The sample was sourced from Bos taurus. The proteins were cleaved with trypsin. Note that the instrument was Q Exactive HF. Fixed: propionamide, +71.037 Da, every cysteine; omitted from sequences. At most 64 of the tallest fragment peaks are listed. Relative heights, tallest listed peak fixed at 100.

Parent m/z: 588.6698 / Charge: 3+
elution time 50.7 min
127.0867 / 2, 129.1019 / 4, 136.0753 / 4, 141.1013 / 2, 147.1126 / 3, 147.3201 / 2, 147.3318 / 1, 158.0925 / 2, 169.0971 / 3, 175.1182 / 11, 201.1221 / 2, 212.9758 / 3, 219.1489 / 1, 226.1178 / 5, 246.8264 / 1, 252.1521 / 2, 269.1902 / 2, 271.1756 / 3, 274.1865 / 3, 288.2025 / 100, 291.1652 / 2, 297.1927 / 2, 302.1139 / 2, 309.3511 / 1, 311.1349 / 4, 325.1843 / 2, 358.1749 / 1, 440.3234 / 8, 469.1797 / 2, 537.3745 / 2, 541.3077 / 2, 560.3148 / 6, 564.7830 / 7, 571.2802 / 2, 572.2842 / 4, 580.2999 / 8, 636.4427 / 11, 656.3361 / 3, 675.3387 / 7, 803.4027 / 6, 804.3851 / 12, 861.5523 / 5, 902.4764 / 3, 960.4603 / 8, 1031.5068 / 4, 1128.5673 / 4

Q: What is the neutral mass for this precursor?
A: 1762.988 Da, calculated as (m/z − 1.00728) × 3.

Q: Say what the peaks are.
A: 175.1182 = y1 +R, 274.1865 = y2 +V, 252.1521 = y4 2+ +QT, 560.3148 = y5 +G, 675.3387 = y6 +D, 804.3851 = y7 +E, 960.4603 = y9 +GV, 1031.5068 = y10 +A, 1128.5673 = y11 +P, 564.7830 = y11 2+, 440.3234 = b4, 537.3745 = b5 +P, 269.1902 = b5 2+, 636.4427 = b6 +V, 861.5523 = b9 +PAG, 158.0925 = y1-NH3, 226.1178 = internal-PAG, 325.1843 = internal-VPAG

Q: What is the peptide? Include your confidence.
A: KVVIPVPAGVEDGQTVR [almost certain, 99%]

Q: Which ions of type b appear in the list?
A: b4, b5, b6 and b9.

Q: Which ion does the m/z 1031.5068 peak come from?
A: You are looking at y10 at m/z 1031.5068, which corresponds to the last 10 residues (AGVEDGQTVR), charge 1+.